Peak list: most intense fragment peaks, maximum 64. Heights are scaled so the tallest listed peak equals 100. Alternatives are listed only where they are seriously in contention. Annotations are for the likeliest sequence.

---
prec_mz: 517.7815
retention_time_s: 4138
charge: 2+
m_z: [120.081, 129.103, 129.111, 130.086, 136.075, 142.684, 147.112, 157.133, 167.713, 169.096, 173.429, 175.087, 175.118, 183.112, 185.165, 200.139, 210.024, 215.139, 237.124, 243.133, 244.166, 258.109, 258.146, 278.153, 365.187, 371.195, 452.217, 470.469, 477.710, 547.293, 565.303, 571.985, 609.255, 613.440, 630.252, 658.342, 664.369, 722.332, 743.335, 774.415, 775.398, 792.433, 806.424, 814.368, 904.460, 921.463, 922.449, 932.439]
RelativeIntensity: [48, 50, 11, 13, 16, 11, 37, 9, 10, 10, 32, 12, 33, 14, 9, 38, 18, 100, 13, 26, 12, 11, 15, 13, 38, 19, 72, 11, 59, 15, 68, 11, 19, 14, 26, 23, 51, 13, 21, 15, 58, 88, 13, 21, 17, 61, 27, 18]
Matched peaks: y(1) +K = 147.112 | y(2) +M = 278.153 | y(3) +S = 365.187 | y(4) +S = 452.217 | y(5) +L = 565.303 | y(6) +V = 664.369 | y(7) +Q = 792.433 | y(8) +E = 921.463 | b(2) +LE = 243.133 | b(3) +Q = 371.195 | y(1)-H2O = 129.103 | y(1)-NH3 = 130.086 | y(5)-H2O = 547.293 | y(7)-H2O = 774.415 | y(7)-NH3 = 775.398 | y(8)-NH3 = 904.460 | a(2) = 215.139 | int EQ = 258.109
Likeliest peptide: LEQVLSSMK (very high, 99%)
Modifications: none | Chemical formula: C44H79N11O15S | Precursor mass error: +0.6 ppm | Backbone bonds with an ion: 8 of 8 | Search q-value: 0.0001 | Source protein: Isocitrate dehydrogenase [NAD] subunit beta, mitochondrial (IDH3B, O43837) | Protein positions: 97-105 | Species: Homo sapiens | Observed mass: 1033.548 Da | Order not fixed by the main ion series: none

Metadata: The sample is from Homo sapiens. The study asks how the antiviral protein viperin affects cholesterol biosynthesis and which proteins it binds. FLAG-tagged viperin or empty vector was expressed in HEK293T cells, and anti-FLAG immunoprecipitates were analysed by label-free proteomics in triplicate to define the viperin interactome. Sample details: strain: HEK293T; material: cells; genotype: 3x-FLAG empty vector; treatment: anti-FLAG pull-down; extract: anti-FLAG immunoprecipitation. Peptides were generated by digestion with trypsin. Instrument: Orbitrap Fusion, HCD.